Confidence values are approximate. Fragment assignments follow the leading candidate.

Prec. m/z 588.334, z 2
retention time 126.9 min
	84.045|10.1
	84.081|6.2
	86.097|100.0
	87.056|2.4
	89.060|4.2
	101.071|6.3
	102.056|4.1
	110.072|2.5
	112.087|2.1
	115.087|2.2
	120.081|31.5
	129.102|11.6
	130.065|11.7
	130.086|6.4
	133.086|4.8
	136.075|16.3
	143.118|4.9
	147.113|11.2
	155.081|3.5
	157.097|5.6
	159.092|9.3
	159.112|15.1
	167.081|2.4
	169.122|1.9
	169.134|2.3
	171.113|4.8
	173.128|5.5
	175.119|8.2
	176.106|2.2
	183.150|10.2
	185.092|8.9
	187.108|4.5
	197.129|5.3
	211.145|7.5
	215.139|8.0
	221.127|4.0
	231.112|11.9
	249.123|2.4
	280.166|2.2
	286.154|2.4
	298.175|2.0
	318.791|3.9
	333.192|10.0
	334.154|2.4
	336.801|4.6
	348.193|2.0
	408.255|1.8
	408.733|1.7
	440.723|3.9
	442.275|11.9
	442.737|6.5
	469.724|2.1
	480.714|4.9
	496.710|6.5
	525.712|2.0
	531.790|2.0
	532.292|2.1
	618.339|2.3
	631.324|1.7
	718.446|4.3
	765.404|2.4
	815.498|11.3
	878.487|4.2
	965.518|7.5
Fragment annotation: y1 (147.113); y2 (333.192); y4 (618.339); y5 (765.404); y6 (878.487); y7 (965.518); y8++ (531.790); b2 (211.145); b3 (298.175); y1-H2O (129.102); y1-NH3 (130.086); b3-H2O (280.166); a2 (183.150); internal-PS-CO (157.097); internal-PS-H2O (167.081); internal-PS (185.092); internal-WV (286.154); internal-FW (334.154); internal-SIF (348.193); internal-PSIFW (631.324); immonium K-NH3 (84.081); immonium L/I (86.097); immonium F (120.081); immonium W (159.092); y8++ iso1 (532.292)
Possible identities:
1. IPSIFWVWK (prob. 99%)
Mods: none
Intensity explained: 54%
Observed mass: 1174.653 Da
Order not shown by the fragments: W6-V7

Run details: Sampled organism(s): Glycine max. Sample details: material: leaf; setting: growth chamber, vermiculite; time: 28 days after planting. The sample was digested using trypsin. MS/MS acquired on Q Exactive HF.